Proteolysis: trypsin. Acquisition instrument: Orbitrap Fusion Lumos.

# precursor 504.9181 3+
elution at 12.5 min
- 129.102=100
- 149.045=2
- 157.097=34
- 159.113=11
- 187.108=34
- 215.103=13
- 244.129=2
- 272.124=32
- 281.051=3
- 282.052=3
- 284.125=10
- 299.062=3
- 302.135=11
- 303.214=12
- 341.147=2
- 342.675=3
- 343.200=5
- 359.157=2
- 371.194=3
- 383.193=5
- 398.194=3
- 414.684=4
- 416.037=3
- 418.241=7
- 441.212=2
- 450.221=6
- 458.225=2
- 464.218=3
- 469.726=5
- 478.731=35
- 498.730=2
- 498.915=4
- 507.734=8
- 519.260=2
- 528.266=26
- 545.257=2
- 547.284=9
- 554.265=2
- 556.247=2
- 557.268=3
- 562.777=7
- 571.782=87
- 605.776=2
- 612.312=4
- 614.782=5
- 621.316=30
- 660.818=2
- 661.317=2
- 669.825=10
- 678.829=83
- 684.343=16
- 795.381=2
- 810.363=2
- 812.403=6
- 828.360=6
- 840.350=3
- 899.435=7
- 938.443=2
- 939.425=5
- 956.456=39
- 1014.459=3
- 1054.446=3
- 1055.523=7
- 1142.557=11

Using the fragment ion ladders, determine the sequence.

The neutral mass is 1511.732 Da for the 3+ precursor at m/z 504.9181.

y series | from C-terminus | start H2O + H+ (19.018):
y2 303.214: +284.196 = a gap, perhaps K + R
y3 418.241: +115.027 = D
y4 547.284: +129.043 = E
y5 684.343: +137.059 = H
y6 812.403: +128.060 = Q
y7 899.435: +87.032 = S
y8 956.456: +57.021 = G
y9 1055.523: +99.067 = V
y10 1142.557: +87.034 = S
The last y ion falls 370.18 short of MH+, which corresponds to a gap, not read here

Reading the b ions from the N-terminus, with a proton (1.007) as the start:
b 157.097: +156.090 = a gap, perhaps R, or G + V
b 272.124: +115.027 = D
b 371.194: +99.070 = V
b 458.225: +87.031 = S

From these steps alone: <gap 156.090>DVSVGSQHED<gap 284.196>.

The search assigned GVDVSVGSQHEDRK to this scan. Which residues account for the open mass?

- GV: calculated 156.090, observed 156.090
- RK: calculated 284.196, observed 284.196
The whole peptide comes to 1511.733 Da, against 1511.732 measured.

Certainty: confident, 99%
Fragment annotation: 303.214 -> y_2; 418.241 -> y_3; 547.284 -> y_4; 684.343 -> y_5; 342.675 -> y_5^2+; 812.403 -> y_6; 899.435 -> y_7; 450.221 -> y_7^2+; 956.456 -> y_8; 478.731 -> y_8^2+; 1055.523 -> y_9; 528.266 -> y_9^2+; 1142.557 -> y_10; 571.782 -> y_10^2+; 621.316 -> y_11^2+; 678.829 -> y_12^2+; 157.097 -> b_2; 272.124 -> b_3; 371.194 -> b_4; 458.225 -> b_5; 605.776 -> b_12^2+; 795.381 -> y_6-NH3; 398.194 -> y_6-NH3^2+; 441.212 -> y_7-H2O^2+; 938.443 -> y_8-H2O; 939.425 -> y_8-NH3; 469.726 -> y_8-H2O^2+; 519.260 -> y_9-H2O^2+; 562.777 -> y_10-H2O^2+; 612.312 -> y_11-H2O^2+; 669.825 -> y_12-H2O^2+; 129.102 -> a_2; 244.129 -> a_3; 343.200 -> a_4; 498.915 -> p-H2O^3+; 159.113 -> internal VS-CO; 187.108 -> internal VS; 215.103 -> internal VD; 284.125 -> internal DVS-H2O; 302.135 -> internal DVS